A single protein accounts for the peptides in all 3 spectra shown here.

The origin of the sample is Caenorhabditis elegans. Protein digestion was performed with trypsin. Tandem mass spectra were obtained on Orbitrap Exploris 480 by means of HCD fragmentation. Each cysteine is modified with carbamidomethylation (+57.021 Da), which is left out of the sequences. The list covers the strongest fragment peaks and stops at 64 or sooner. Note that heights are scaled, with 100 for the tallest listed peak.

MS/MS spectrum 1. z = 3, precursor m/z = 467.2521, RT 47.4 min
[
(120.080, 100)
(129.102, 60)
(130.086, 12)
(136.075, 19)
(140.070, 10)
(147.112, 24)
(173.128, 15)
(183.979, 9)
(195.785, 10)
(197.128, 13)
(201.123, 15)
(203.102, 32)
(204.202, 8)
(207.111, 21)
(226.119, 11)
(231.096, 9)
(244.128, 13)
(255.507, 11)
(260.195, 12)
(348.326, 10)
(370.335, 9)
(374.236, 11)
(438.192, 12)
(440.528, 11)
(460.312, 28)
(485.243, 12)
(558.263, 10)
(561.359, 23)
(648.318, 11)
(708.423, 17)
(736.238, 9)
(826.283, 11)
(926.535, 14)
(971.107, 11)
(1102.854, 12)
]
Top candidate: TEDKFAFTSLLK, very strong, 99%
Matched peaks: imm. F 120.08 | y1-H2O 129.10 | a2 203.10 | y4 460.31 | y1 147.11 | y5 561.36 | y6 708.42 | internal-SL-CO 173.13 | internal-SL 201.12 | y8 926.54 | internal-DK 244.13 | y1-NH3 130.09 | y2 260.20 | b2 231.10

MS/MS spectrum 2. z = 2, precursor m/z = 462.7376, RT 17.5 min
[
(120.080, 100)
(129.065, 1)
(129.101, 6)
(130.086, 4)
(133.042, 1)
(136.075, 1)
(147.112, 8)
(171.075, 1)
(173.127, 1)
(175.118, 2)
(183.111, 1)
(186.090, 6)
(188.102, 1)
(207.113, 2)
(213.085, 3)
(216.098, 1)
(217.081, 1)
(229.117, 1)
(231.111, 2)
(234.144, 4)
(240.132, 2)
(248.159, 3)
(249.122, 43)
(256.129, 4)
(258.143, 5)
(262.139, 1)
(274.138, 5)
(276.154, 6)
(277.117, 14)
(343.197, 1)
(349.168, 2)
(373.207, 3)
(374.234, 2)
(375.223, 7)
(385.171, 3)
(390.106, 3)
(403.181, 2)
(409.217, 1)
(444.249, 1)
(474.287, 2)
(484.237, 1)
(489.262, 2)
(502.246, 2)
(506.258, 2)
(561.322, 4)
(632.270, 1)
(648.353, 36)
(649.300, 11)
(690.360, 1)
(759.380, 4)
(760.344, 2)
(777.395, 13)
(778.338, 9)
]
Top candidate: FESSVVEK, very strong, 99%
Matched peaks: imm. F 120.08 | a2 249.12 | y6 648.35 | b2 277.12 | y7 777.40 | y1 147.11 | y3 375.22 | y2 276.15 | y1-H2O 129.10 | internal-SSV 274.14 | y2-H2O 258.14 | internal-SSV-H2O 256.13 | y7-H2O 759.38 | y1-NH3 130.09 | y5 561.32 | internal-SSVV 373.21 | y4 474.29 | b7-H2O 760.34 | internal-ESSV 403.18 | internal-ES 217.08 | internal-VE 229.12

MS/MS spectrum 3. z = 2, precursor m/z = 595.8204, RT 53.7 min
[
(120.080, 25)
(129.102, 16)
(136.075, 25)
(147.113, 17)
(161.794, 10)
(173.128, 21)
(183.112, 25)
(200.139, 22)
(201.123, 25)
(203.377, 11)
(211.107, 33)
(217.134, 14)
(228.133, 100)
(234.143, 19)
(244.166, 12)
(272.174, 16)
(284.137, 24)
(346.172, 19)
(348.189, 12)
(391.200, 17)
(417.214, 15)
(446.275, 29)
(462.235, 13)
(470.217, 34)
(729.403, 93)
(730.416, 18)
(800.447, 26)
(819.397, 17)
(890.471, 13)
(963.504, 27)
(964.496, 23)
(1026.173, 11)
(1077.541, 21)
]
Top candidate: LNYAPWWIK, very strong, 99%
Matched peaks: b2 228.13 | y5 729.40 | internal-PWW 470.22 | b2-NH3 211.11 | y3 446.28 | y7 963.50 | y6 800.45 | imm. Y 136.08 | internal-PW 284.14 | a2 200.14 | y8 1077.54 | y1 147.11 | b3 391.20 | y1-H2O 129.10 | b4 462.24

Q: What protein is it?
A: THO complex subunit 2 (CELE_T21B10.3, Q22624).

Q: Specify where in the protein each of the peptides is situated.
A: TEDKFAFTSLLK (260-271), LNYAPWWIK (573-581), FESSVVEK (657-664).

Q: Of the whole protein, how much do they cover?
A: The sequence coverage is 29 of 1184 residues, equal to 2%.